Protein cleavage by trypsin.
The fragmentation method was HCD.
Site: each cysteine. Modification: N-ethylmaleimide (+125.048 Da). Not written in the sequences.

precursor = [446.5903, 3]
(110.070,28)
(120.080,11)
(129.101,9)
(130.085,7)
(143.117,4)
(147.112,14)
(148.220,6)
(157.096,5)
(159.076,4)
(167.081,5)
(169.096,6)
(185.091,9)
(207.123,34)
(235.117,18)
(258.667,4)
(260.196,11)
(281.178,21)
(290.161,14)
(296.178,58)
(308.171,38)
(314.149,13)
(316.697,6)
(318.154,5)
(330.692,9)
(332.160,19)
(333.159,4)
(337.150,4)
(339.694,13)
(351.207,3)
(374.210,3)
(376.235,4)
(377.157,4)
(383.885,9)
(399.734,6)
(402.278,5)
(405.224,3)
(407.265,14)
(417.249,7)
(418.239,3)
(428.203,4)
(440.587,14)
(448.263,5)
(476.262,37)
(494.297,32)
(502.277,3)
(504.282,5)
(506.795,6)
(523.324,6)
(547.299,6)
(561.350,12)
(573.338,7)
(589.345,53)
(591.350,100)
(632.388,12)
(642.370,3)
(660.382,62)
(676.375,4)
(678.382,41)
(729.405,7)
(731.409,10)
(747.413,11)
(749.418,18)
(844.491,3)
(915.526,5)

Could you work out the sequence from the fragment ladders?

For the precursor at m/z 446.5903 in charge state 3+, the neutral mass is 1336.749 Da.

y series read C-terminus first; origin at water plus a proton (19.018):
y1 147.112: +128.094 = K
y2 260.196: +113.084 = L/I
y3 407.265: +147.069 = F
y4 494.297: +87.032 = S
y5 591.350: +97.053 = P
y6 678.382: +87.032 = S
y7 749.418: +71.036 = A
From the end of the y ladder to the whole peptide (MH+): 588.34 = a stretch that the mass alone does not identify

Start at 1.007 (a proton) and follow the b series from the N-terminus:
b? 308.171: +307.164 = a stretch that the mass alone does not identify
b? 405.224: +97.053 = P
b? 476.262: +71.038 = A
b? 589.345: +113.083 = L/I
b? 660.382: +71.037 = A
b? 747.413: +87.031 = S

The steps fix <307.164>PALASPSFLK, where a mass stands for residues that they leave open. Each L may be isoleucine.

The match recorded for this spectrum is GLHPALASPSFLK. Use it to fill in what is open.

- GLH: calculated 307.164, observed 307.164
Its calculated mass is 1336.750 Da, and the precursor gives 1336.749.

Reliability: 99%
Matched peaks: 110.070 immonium H; 120.080 immonium F; 129.101 y1-H2O+; 130.085 y1-NH3+; 143.117 a2+; 147.112 y1+; 157.096 internal SP-CO; 159.076 internal AS; 167.081 internal SP-H2O; 169.096 internal PA; 185.091 internal SP; 207.123 internal HP-CO; 235.117 internal HP; 260.196 y2+; 290.161 b3-H2O+; 296.178 y5++; 308.171 b3+; 314.149 internal PSF-H2O; 330.692 b7++; 332.160 internal PSF; 339.694 y6++; 374.210 b8++; 405.224 b4+; 407.265 y3+; 440.587 parent-H2O+++; 448.263 a5+; 476.262 b5+; 494.297 y4+; 506.795 y10-H2O++; 561.350 a6+; 573.338 y5-H2O+; 589.345 b6+; 591.350 y5+; 632.388 a7+; 642.370 b7-H2O+; 660.382 b7+; 678.382 y6+; 729.405 b8-H2O+; 731.409 y7-H2O+; 747.413 b8+; 749.418 y7+; 844.491 y8-H2O+; 915.526 y9-H2O+